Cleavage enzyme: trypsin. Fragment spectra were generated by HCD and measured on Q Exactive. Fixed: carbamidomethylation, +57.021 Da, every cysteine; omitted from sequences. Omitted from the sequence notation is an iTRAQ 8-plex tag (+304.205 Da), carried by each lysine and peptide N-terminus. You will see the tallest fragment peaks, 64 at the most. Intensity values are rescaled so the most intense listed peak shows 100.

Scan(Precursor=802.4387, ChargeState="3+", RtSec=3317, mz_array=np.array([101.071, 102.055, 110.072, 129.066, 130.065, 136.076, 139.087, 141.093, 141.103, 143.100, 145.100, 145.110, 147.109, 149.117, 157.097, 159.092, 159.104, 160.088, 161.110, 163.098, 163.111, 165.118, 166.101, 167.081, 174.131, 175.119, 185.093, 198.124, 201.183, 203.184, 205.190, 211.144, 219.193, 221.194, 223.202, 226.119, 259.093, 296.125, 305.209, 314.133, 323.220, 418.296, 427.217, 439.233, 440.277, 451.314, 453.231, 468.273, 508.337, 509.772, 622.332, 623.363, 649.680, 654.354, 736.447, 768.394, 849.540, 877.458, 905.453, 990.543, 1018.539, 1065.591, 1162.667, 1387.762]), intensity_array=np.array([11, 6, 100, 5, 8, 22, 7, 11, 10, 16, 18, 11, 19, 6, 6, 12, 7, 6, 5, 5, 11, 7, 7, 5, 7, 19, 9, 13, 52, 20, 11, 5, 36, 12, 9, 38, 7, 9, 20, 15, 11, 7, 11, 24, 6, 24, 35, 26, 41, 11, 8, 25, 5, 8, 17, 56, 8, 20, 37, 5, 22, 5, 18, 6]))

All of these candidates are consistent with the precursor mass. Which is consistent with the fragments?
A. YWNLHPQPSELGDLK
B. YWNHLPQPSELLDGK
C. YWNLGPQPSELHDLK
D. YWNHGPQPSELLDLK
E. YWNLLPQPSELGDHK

YWNHLPQPSELLDGK, listed as B.

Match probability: 99%
Identified fragments: {"110.072": "immonium H", "768.394": "b3", "508.337": "y2", "226.119": "int. PQ", "905.453": "b4", "453.231": "b4++", "468.273": "b1", "623.363": "y3", "451.314": "y1", "136.076": "immonium Y", "1018.539": "b5", "305.209": "intact tag", "877.458": "a4", "1162.667": "y8", "736.447": "y4", "314.133": "int. PSE", "198.124": "int. PQ-CO", "159.092": "immonium W", "101.071": "immonium Q", "427.217": "int. PSEL", "509.772": "b5++", "296.125": "int. PSE-H2O", "185.093": "int. PS", "622.332": "b7++", "849.540": "y5", "654.354": "b2", "102.055": "immonium E", "1387.762": "y10", "440.277": "a1", "157.097": "int. PS-CO", "1065.591": "y7", "167.081": "int. PS-H2O", "211.144": "int. LP", "990.543": "a5"}